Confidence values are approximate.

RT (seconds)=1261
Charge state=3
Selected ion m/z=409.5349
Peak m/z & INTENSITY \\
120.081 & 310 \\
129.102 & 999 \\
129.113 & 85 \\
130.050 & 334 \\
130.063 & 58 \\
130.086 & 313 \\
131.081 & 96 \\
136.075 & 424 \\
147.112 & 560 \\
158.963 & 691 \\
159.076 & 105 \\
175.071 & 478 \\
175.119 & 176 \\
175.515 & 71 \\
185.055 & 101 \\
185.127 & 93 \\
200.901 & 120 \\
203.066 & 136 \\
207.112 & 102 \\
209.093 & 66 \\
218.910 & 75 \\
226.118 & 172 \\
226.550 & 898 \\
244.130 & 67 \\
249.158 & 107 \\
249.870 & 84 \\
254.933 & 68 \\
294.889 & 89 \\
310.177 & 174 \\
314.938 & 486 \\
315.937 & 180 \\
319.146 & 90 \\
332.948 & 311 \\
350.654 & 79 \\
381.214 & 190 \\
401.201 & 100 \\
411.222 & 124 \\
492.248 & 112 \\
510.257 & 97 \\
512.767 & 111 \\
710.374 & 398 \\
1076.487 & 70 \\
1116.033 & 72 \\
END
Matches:
  DSADKSLEAYK [secure]
Molecular formula: C52H83N13O21
Theoretical neutral mass: 1225.5826 Da
Backbone bonds with an ion: 6 of 10
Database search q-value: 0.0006
Residues the ladder does not order: D1-S2, A3-K5, S6-L7
Peak identities: [(129.102, "y1-H2O"), (147.112, "y1"), (175.071, "a2"), (136.075, "imm Y"), (710.374, "y6"), (130.086, "y1-NH3"), (381.214, "y3"), (310.177, "y2"), (203.066, "b2"), (411.222, "y7-NH3^2+"), (492.248, "y4-H2O"), (512.767, "y9^2+"), (185.055, "b2-H2O"), (401.201, "internal SLEA"), (510.257, "y4")]

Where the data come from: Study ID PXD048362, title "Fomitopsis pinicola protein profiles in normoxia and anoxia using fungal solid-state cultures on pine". Organism of origin: Fomitopsis pinicola. The digesting enzyme was trypsin. The measurements were made on Orbitrap Exploris 480.